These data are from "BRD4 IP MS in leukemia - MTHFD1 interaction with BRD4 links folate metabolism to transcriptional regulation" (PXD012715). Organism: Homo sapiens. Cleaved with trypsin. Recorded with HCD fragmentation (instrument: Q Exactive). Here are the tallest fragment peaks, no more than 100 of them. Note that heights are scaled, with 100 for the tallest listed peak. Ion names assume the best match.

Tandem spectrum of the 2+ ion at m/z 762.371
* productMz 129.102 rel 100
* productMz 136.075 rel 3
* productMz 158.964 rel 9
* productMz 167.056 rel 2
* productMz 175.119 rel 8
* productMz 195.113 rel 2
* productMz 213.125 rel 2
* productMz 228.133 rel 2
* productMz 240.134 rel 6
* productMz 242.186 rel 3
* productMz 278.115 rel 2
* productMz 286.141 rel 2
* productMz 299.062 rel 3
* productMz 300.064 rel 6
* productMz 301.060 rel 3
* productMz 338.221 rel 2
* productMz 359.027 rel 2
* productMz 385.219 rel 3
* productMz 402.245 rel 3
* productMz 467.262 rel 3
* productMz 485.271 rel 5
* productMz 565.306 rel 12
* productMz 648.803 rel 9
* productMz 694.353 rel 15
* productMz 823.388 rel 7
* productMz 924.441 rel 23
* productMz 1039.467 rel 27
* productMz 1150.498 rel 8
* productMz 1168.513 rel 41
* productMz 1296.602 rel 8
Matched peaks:
136.075 Imm-Y
175.119 y1
228.133 b3
242.186 IK internal
278.115 YN internal
338.221 b4-H2O
385.219 y3-NH3
402.245 y3
467.262 b5-H2O
485.271 b5
565.306 y4
648.803 y10^2+
694.353 y5
823.388 y6
924.441 y7
1039.467 y8
1150.498 y9-H2O
1168.513 y9
1296.602 y10
Potential peptides: {"GGIKEDTEEYNLR": "99%"}
Molecular formula: C64H102N18O25
Monoisotopic mass: 1522.7264 Da
Share of listed intensity explained: 57%
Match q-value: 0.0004
Organism: Homo sapiens